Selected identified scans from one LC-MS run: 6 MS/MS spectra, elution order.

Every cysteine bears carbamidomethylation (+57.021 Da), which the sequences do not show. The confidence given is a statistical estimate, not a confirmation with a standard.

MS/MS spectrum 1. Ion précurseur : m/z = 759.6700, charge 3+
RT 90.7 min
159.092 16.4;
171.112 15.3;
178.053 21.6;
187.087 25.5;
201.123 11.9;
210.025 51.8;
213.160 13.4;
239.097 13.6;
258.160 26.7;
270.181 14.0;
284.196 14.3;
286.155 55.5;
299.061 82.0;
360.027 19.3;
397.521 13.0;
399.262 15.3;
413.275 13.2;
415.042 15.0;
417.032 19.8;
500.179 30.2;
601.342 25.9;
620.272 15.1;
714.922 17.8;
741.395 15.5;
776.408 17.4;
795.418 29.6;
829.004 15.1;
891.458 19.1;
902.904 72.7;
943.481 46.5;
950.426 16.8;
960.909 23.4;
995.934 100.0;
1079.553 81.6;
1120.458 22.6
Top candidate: VWADGCYDMVHFGHANQLR with an M+1 precursor, 0.90
Fragment annotation: 159.092 [W immonium], 258.160 [a2], 286.155 [b2], 601.342 [y5], 795.418 [y7], 902.904 [y15^2], 995.934 [y17^2], 1079.553 [y9]

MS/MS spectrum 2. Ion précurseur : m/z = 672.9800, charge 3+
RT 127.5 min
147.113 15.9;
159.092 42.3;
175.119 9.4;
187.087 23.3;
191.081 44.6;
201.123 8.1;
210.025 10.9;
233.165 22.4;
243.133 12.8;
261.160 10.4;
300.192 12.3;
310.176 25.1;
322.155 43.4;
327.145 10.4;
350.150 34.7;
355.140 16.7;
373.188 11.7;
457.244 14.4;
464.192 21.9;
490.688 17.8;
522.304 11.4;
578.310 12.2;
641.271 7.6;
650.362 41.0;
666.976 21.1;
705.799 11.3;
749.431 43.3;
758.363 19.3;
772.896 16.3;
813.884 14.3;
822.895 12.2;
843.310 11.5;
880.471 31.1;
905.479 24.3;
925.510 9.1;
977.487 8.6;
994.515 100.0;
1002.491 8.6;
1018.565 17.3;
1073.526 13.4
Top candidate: QGWECEAHITSFIFYK with an M+1 precursor, 0.95
Fragment annotation: 147.113 [y1], 159.092 [W immonium], 310.176 [y2], 355.140 [b3-17], 457.244 [y3], 490.688 [b8-18^2], 578.310 [y9^2], 641.271 [b11-18^2], 666.976 [p-17^3], 758.363 [y12^2], 813.884 [y13-18^2], 822.895 [y13^2], 843.310 [b7-18], 905.479 [y7], 1018.565 [y8]

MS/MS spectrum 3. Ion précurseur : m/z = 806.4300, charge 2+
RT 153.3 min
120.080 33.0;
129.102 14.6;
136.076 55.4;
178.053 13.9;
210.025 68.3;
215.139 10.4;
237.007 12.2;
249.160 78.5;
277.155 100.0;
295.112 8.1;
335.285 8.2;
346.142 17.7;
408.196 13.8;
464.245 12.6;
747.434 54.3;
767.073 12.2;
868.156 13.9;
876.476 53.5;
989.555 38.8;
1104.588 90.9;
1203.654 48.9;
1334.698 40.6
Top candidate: IYMVDIEGLITTSR with an M+1 precursor, 0.99
Fragment annotation: 136.076 [Y immonium], 215.139 [int(IT)], 249.160 [a2], 277.155 [b2], 295.112 [int(YM)], 346.142 [int(MVD)], 408.196 [b3], 464.245 [y4], 747.434 [y7], 876.476 [y8], 989.555 [y9], 1104.588 [y10], 1203.654 [y11], 1334.698 [y12]

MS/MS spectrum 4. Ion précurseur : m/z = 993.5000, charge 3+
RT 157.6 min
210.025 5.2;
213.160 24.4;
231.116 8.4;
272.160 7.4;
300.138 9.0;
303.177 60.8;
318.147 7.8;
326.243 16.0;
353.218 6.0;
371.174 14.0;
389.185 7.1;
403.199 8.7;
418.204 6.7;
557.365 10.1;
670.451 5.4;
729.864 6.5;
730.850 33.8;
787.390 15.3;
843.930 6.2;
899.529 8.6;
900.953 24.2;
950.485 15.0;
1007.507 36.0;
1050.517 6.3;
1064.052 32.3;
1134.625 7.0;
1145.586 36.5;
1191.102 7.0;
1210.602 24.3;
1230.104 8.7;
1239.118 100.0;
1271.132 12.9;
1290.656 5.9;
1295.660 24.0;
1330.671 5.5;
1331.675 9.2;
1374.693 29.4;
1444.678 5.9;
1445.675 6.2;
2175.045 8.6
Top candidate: VMSALGEYLNVNILPCIGGTSVRDDQR with an M+1 precursor, 0.90; else VMSALGEYLN[+0.9840]VNILPCIGGTSVRDDQR, 0.05
Deamidation and a 13C precursor both add about 1 Da.
Fragment annotation under the best match: 231.116 [b2], 272.160 [int(SAL)], 300.138 [b3-18], 303.177 [y2], 318.147 [b3], 371.174 [b4-18], 389.185 [b4], 403.199 [int(MSAL)], 418.204 [y3], 730.850 [y13^2], 787.390 [y14^2], 843.930 [y15^2], 900.953 [y16^2], 950.485 [y17^2], 1007.507 [y18^2], 1064.052 [y19^2], 1145.586 [y20^2], 1230.104 [y22-17^2], 1330.671 [y24^2]

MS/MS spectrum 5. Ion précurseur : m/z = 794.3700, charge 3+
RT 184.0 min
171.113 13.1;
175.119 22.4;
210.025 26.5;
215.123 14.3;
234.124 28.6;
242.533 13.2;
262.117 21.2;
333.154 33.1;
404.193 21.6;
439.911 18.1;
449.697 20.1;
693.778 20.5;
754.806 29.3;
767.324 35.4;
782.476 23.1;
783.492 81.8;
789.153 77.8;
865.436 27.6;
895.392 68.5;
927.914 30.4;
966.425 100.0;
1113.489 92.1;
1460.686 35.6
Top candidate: NFAAAMSGGIAYLFAQEDNFSR with an M+1 precursor, 0.90
Fragment annotation: 171.113 [int(GI)], 175.119 [y1], 234.124 [a2], 262.117 [b2], 333.154 [b3], 404.193 [b4], 767.324 [y6], 895.392 [y7], 966.425 [y8], 1113.489 [y9], 1460.686 [y12]

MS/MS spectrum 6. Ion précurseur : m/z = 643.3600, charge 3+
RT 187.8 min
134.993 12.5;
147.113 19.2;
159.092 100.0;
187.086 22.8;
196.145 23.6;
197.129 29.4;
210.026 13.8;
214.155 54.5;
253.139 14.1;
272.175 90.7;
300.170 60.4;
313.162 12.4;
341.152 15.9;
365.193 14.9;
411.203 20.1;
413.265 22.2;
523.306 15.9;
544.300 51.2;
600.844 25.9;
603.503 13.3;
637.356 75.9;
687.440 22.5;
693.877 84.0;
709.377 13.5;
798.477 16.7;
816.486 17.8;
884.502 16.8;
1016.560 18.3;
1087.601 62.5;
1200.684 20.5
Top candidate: QLWIWLAEAEKELGLK with an M+1 precursor, 0.90
Fragment annotation: 147.113 [y1], 159.092 [W immonium], 214.155 [a2], 272.175 [int(LW-28)], 300.170 [int(LW)], 411.203 [b3-17], 523.306 [b4-18], 544.300 [y10^2], 600.844 [y11^2], 637.356 [p-17^3], 687.440 [y6], 693.877 [y12^2], 709.377 [b5-18], 798.477 [y7-18], 816.486 [y7], 1016.560 [y9], 1087.601 [y10], 1200.684 [y11]

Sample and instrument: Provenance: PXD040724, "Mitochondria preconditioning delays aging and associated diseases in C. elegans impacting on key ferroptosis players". The material is from Caenorhabditis elegans. The study asks whether mild iron depletion, through frataxin silencing or the iron chelator bipyridine, protects C. elegans against hypoxia-, age- and proteotoxicity-induced neuromuscular decline, possibly by counteracting ferroptosis. Proteomics of worm lysates was used to examine the mechanism. About 4000 worms per sample lysed with a TissueLyser II, in-solution tryptic digestion, micro-SPE clean-up, LC-MS/MS on a Q Exactive. Experimental condition: material: whole worms; extract: tryptic digest of worm lysate. Digest: trypsin. Measurements were performed with Q Exactive as the instrument.